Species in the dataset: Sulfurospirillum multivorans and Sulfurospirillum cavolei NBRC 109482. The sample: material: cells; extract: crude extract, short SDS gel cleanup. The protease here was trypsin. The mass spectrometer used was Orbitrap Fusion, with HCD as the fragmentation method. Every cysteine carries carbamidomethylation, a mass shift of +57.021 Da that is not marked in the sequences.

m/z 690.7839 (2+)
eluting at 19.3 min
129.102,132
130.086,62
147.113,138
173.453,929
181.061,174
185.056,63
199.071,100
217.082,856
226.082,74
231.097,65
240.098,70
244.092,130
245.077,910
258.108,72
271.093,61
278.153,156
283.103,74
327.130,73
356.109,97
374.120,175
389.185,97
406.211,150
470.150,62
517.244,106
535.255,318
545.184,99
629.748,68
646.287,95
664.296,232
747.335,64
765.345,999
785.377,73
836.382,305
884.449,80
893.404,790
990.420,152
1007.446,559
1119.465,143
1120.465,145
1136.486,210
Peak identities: 147.113 is y1 +K, 278.153 is y2 +M, 406.211 is y3 +Q, 535.255 is y4 +E, 664.296 is y5 +E, 765.345 is y6 +T, 836.382 is y7 +A, 893.404 is y8 +G, 1007.446 is y9 +N, 1136.486 is y10 +E, 245.077 is b2 +DE, 374.120 is b3 +E, 545.184 is b5 +NG, 129.102 is y1-18, 130.086 is y1-17, 389.185 is y3-17, 517.244 is y4-18, 646.287 is y5-18, 747.335 is y6-18, 990.420 is y9-17, 1119.465 is y10-17, 356.109 is b3-18, 470.150 is b4-18, 217.082 is a2, 226.082 is int. EN-18, 231.097 is int. TE, 240.098 is int. EQ-18, 244.092 is int. EN, 258.108 is int. EQ, 1120.465 is y10-17 M+1
First choice: DEENGATEEQMK (confidence 99%)
PTMs: none; Elemental formula: C53H85N15O26S; Theoretical neutral mass: 1379.5511 Da; Explained intensity: 81%; Bonds covered: 10 of 11